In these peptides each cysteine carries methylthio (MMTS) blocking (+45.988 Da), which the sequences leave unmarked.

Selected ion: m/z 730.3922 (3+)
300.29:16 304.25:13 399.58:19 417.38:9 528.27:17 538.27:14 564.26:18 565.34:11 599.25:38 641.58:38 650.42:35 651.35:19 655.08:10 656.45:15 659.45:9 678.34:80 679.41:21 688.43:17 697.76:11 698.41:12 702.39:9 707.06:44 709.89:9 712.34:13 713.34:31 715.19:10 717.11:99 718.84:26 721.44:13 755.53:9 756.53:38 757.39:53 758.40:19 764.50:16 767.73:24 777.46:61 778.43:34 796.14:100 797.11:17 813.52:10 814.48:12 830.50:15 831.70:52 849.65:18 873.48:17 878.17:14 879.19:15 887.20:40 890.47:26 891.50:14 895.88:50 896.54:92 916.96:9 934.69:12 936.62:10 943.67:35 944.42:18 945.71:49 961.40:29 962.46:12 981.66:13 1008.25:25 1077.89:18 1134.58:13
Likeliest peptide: DALVEAGTGPAFVAIVNFIER (99%)
Modified residues: none
Formula: C100H157N25O30
Calculated mass: 2188.1528 Da
Precursor mass error: +0.9 ppm
Matched intensity: 69%
Order taken from the database: D1-L3, P10-V13
Peak annotations: 304.25 [y2+]; 564.26 [y4+]; 678.34 [y5+]; 777.46 [y6+]; 890.47 [y7+]; 961.40 [y8+]; 688.43 [y12++]; 717.11 [y13++]; 767.73 [y14++]; 796.14 [y15++]; 831.70 [y16++]; 895.88 [y17++]; 945.71 [y18++]; 528.27 [b5+]; 599.25 [b6+]; 757.39 [b8+]; 814.48 [b9+]; 650.42 [b14++]; 707.06 [b15++]; 756.53 [b16++]; 813.52 [b17++]; 887.20 [b18++]; 943.67 [b19++]; 1008.25 [b20++]; 873.48 [y7-NH3+]; 641.58 [b14-H2O++]; 878.17 [b18-H2O++]; 934.69 [b19-H2O++]; 679.41 [y5+ iso1]; 758.40 [b8+ iso1]; 778.43 [y6+ iso1]; 891.50 [y7+ iso1]; 962.46 [y8+ iso1]

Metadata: The biological source of the sample is Bemisia tabaci. The sample: material: whole adult insects; medium: cotton seedlings. Protease used: trypsin. Measured on LTQ Orbitrap Velos. Low-resolution MS/MS; allow 0.5 m/z on fragment masses.